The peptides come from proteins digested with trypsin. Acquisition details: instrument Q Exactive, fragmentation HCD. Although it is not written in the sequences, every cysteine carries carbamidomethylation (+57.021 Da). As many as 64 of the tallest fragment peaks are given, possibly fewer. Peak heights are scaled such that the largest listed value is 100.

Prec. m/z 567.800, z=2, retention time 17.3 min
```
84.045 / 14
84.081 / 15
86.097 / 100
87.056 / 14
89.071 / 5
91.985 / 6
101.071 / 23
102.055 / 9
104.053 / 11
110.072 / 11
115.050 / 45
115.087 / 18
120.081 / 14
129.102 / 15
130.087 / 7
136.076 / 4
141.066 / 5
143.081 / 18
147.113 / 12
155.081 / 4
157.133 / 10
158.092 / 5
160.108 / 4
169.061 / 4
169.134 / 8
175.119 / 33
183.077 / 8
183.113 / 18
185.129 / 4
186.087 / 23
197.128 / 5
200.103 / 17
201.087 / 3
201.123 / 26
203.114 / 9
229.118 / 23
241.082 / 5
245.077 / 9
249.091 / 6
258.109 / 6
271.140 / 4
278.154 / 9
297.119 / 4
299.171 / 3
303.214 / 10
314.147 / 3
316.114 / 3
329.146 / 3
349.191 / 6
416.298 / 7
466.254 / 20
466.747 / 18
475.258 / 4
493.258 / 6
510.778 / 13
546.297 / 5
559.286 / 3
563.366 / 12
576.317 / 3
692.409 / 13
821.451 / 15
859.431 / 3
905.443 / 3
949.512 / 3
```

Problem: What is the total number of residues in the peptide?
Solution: 9 residues in total.

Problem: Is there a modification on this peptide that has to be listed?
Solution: Reportable modification: yes; carbamylation on the N-terminus.

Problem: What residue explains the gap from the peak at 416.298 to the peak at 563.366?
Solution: Observed 147.068, residue mass 147.068, matched to phenylalanine (F).

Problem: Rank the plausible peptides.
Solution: [Carbamyl]-AAQEEFIKR (0.85); or something unlisted (0.15)

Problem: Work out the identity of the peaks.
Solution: imm(L/I) at 86.10; b1 at 115.05; y1 at 175.12; b2 at 186.09; imm(Q) at 101.07; y7-18(2+) at 466.25; y7-17(2+) at 466.75; AQ internal at 200.10; y6 at 821.45; imm(K-17) at 84.08; imm(E-18) at 84.05; a1 at 87.06; imm(F) at 120.08; y8(2+) at 510.78; y5 at 692.41; y4 at 563.37; y2 at 303.21; imm(E) at 102.06; y3 at 416.30; QE internal at 258.11; a2 at 158.09; y7(2+) at 475.26; b3-17 at 297.12; AQE internal at 329.15; b3 at 314.15; prec-17(2+) at 559.29; y7 at 949.51

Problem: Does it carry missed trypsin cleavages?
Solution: Yes, 1; the enzyme did not cut after K8.

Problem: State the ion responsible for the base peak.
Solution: The ion imm(L/I) gives the peak at m/z 86.097; it corresponds to the immonium ion of leucine or isoleucine.